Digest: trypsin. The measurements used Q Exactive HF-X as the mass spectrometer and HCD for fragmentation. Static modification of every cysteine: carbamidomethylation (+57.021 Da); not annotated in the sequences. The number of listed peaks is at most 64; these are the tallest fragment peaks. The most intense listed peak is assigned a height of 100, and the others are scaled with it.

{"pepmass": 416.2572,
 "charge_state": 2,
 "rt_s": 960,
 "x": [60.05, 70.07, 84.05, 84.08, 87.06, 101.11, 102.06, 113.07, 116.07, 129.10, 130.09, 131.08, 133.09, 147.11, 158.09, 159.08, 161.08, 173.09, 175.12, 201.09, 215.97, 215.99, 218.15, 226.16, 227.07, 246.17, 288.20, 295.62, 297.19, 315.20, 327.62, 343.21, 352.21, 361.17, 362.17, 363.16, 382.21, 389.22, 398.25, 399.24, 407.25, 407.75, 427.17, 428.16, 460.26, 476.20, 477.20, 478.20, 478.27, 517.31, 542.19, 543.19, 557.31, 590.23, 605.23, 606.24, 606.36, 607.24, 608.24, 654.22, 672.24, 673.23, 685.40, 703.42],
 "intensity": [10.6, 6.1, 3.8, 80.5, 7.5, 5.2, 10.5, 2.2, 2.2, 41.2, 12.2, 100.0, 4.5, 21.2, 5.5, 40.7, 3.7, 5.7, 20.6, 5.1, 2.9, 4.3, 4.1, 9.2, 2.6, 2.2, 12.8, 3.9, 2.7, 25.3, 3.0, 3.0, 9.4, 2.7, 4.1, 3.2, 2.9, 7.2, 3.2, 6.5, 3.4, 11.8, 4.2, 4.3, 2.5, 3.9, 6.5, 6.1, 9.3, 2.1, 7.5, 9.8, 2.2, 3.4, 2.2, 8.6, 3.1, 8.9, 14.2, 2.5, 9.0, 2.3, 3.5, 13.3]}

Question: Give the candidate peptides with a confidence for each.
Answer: KPKYPAK (prob. 99%)

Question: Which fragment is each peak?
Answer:
* 70.07 = imm P
* 84.08 = imm K-NH3
* 101.11 = a1+
* 129.10 = y1-H2O+
* 130.09 = y1-NH3+
* 147.11 = y1+
* 218.15 = y2+
* 226.16 = b2+
* 297.19 = y3-H2O+
* 315.20 = y3+
* 343.21 = b6++
* 352.21 = y6++
* 389.22 = internal-PKY
* 407.25 = precursor-H2O++
* 407.75 = precursor-NH3++
* 460.26 = y4-H2O+
* 478.27 = y4+
* 517.31 = b4+
* 557.31 = internal-PKYPA
* 606.36 = y5+
* 685.40 = b6+
* 703.42 = y6+

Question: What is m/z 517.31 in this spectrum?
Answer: The ion at m/z 517.31 is b4+, corresponding to the first 4 residues (KPKY), charge 1+.

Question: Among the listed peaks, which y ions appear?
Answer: y1, y2, y3, y4, y5 and y6.

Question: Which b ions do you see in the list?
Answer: b2, b4 and b6.